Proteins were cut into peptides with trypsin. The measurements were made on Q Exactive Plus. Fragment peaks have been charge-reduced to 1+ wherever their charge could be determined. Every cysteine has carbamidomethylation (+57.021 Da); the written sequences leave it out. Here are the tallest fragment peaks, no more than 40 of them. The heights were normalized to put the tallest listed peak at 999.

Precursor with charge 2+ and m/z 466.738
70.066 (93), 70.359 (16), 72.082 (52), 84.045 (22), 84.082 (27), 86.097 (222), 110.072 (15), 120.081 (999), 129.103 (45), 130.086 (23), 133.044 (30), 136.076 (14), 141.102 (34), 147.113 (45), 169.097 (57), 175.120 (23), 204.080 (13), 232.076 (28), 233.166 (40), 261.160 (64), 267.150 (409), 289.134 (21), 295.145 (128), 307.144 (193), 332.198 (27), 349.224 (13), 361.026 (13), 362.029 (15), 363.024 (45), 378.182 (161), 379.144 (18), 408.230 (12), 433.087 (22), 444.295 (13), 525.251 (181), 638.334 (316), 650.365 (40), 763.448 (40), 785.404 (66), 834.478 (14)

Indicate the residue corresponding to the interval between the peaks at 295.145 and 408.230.
A residue mass of 113.084, that of leucine or isoleucine (L/I), matches the observed gap of 113.085.

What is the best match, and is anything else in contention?
FFLFACK, 99%

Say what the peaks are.
* 84.082 = imm. K-NH3
* 86.097 = imm. L/I
* 120.081 = imm. F
* 129.103 = y1-H2O
* 130.086 = y1-NH3
* 133.044 = imm. C(cam)
* 147.113 = y1
* 204.080 = int AC-CO
* 232.076 = int AC
* 233.166 = int FL-CO
* 261.160 = int FL
* 267.150 = a2
* 289.134 = y2-H2O
* 295.145 = b2
* 307.144 = y2
* 332.198 = int LFA
* 378.182 = y3
* 379.144 = int FAC
* 408.230 = b3
* 525.251 = y4
* 638.334 = y5
* 785.404 = y6

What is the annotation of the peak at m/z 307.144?
The identity of the m/z 307.144 peak is y2: the last 2 residues (CK), charge 1+.

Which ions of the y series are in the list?
y1, y2, y3, y4, y5 and y6.

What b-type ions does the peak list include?
b2 and b3.

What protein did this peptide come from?
Cytosine-specific methyltransferase (HWQ14_02120, A0A7H8UAQ8), residues 170 to 176.